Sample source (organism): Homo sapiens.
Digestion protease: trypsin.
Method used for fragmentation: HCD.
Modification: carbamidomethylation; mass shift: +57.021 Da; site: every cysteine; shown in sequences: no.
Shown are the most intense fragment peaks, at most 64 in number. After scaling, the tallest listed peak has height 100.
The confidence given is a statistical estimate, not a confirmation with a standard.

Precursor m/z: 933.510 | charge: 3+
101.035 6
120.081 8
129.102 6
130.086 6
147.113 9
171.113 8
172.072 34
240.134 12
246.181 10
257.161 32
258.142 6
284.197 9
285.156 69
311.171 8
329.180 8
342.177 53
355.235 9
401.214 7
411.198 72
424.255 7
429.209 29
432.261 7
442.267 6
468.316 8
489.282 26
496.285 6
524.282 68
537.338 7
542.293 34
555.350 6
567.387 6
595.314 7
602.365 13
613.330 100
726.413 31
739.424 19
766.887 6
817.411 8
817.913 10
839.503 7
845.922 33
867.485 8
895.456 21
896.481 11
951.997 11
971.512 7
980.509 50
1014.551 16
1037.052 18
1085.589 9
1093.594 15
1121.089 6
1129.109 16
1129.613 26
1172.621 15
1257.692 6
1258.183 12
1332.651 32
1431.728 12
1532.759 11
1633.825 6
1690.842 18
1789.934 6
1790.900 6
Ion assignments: y1 147.113 | y2 246.181 | y3 432.261 | y4 489.282 | y5 602.365 | y6 739.424 | y7 867.485 | y8 1014.551 | y9 1085.589 | y10 1172.621 | y11 1332.651 | y12 1431.728 | y13 1532.759 | y13++ 766.887 | y14 1633.825 | y14++ 817.411 | y15 1690.842 | y15++ 845.922 | y16++ 895.456 | y17++ 951.997 | y18++ 980.509 | y19++ 1037.052 | y20++ 1093.594 | y21++ 1129.109 | b1 101.035 | b2 172.072 | b3 285.156 | b4 342.177 | b5 429.209 | b6 542.293 | b7 613.330 | b8 726.413 | b9 839.503 | y1-H2O 129.102 | y1-NH3 130.086 | y18-H2O++ 971.512 | b5-H2O 411.198 | b6-H2O 524.282 | b7-H2O 595.314 | a3 257.161 | a5 401.214 | internal LG 171.113 | internal LLG 284.197 | internal ALGS 329.180 | internal ALLG 355.235 | F immonium 120.081 | y14++ isotope 817.913 | y21++ isotope 1129.613
Best hit: [Carbamyl]-GALGSIALLGLVGTTVCSAFQHLGWVK [confident, 99%]
Modifications: carbamylation on the N-terminus | Molecular formula: C127H204N34O35S | Monoisotopic mass: 2797.4949 Da | Share of listed intensity explained: 90% | Bonds covered: 26 of 26 | Protein: Glutathione S-transferase 3, mitochondrial (MGST3, O14880) | Protein positions: 115-141 | Residues the ladder does not order: none